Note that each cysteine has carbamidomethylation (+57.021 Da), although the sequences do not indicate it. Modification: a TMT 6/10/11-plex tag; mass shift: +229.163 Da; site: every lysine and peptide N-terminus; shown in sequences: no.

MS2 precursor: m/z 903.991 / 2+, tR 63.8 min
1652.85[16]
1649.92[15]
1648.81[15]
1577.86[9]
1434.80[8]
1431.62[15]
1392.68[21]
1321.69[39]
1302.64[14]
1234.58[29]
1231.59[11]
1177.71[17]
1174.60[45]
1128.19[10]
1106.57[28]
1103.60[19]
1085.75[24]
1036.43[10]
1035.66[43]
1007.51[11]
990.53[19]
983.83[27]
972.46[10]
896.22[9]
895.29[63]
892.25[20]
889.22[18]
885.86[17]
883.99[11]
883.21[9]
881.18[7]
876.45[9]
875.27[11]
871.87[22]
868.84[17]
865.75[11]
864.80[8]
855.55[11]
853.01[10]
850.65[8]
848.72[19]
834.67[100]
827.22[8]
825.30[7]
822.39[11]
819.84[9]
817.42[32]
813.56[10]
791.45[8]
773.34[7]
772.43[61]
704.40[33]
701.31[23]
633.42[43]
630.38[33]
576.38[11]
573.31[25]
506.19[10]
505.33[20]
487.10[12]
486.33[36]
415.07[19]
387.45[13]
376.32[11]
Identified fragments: y1 = 376.32, y2 = 505.33, y3 = 576.38, y4 = 633.42, y5 = 704.40, y6 = 817.42, y8 = 1035.66, y9 = 1106.57, y10 = 1177.71, y11 = 1234.58, y12 = 1321.69, y13 = 1392.68, b3 = 486.33, b4 = 573.31, b5 = 630.38, b6 = 701.31, b7 = 772.43, b9 = 990.53, b10 = 1103.60, b11 = 1174.60, b12 = 1231.59, b13 = 1302.64, b14 = 1431.62, b9-H2O = 972.46, precursor-H2O++ = 895.29, b7 isotope = 773.34
Candidate peptides:
- NAASGAAMSLAGAEK (confident)
Modified residues: only the fixed ones
Calculated monoisotopic mass: 1805.9711 Da
Intensity explained: 56%
Cleavages seen: 12 of 14
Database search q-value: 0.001
Protein's organism: Homo sapiens
Observed mass: 1805.967 Da
Peptide ends: one end was not made by the enzyme

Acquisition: Organism(s): Homo sapiens. Conditions of this sample: fraction: 5. Digestion protease: trypsin. MS/MS on Orbitrap Fusion Lumos, fragmentation by CID. Expect fragment mass errors of up to 0.5 m/z.